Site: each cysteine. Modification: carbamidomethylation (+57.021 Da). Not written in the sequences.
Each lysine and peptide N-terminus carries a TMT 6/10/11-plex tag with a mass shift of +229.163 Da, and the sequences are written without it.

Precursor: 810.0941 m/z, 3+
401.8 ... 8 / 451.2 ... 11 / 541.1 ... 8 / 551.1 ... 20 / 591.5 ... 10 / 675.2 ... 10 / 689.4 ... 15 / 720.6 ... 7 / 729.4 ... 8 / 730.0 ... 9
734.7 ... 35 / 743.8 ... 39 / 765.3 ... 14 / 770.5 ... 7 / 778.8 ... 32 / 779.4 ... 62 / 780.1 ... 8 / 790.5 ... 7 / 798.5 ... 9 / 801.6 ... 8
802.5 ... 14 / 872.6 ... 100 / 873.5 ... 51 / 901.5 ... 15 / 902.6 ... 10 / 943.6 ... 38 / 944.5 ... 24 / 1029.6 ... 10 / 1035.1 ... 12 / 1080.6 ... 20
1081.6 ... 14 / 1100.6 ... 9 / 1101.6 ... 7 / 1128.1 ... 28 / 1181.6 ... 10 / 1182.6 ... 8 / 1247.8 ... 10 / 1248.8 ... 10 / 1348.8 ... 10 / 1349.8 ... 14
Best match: TTQELVQAFTHAPATLEADR - fairly confident, 90%
PTMs: only the fixed ones | Molecular formula: C103[13C]4H171N28[15N]O35 | Monoisotopic mass: 2427.2597 Da | Precursor mass error: +0.3 ppm | Protein match: Activator of 90 kDa heat shock protein ATPase homolog 1 (AHSA1, O95433) | Position in protein: 227-246 | Precursor neutral mass: 2427.260 Da | Cleavage: one end was not made by the enzyme | Residues whose order the peaks leave open: T1-E4, P13-R20
Identified fragments:
401.8 ... 8 <b5²⁺> / 451.2 ... 11 <?> / 541.1 ... 8 <y10²⁺> / 551.1 ... 20 <b8²⁺> / 591.5 ... 10 <y11²⁺> / 675.2 ... 10 <b10²⁺> / 689.4 ... 15 <b4> / 720.6 ... 7 <?> / 729.4 ... 8 <?> / 730.0 ... 9 <?>
734.7 ... 35 <b11-H2O²⁺> / 743.8 ... 39 <b11²⁺> / 765.3 ... 14 <?> / 770.5 ... 7 <?> / 778.8 ... 32 <b12²⁺> / 779.4 ... 62 <?> / 780.1 ... 8 <?> / 790.5 ... 7 <?> / 798.5 ... 9 <?> / 801.6 ... 8 <?>
802.5 ... 14 <b5> / 872.6 ... 100 <y8> / 873.5 ... 51 <y8 isotope> / 901.5 ... 15 <b6> / 902.6 ... 10 <b6 isotope> / 943.6 ... 38 <y9> / 944.5 ... 24 <y9 isotope> / 1029.6 ... 10 <b7> / 1035.1 ... 12 <?> / 1080.6 ... 20 <y10>
1081.6 ... 14 <y10 isotope> / 1100.6 ... 9 <b8> / 1101.6 ... 7 <b8 isotope> / 1128.1 ... 28 <?> / 1181.6 ... 10 <y11> / 1182.6 ... 8 <y11 isotope> / 1247.8 ... 10 <b9> / 1248.8 ... 10 <b9 isotope> / 1348.8 ... 10 <b10> / 1349.8 ... 14 <?>

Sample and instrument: The analysed material came from Homo sapiens. The sample: run type: fraction series; strain: Jurkat; material: cells; health: T-cell acute lymphoblastic leukemia cell line; time: 4 hours; tmt channels: vehicle (DMSO) x3, ALV1 1 µM, ALV2 1 µM; fraction: 13. For digestion, trypsin was used. Which instrument and fragmentation? Orbitrap Fusion Lumos and CID. Fragment masses are of low resolution, good to about 0.5 m/z.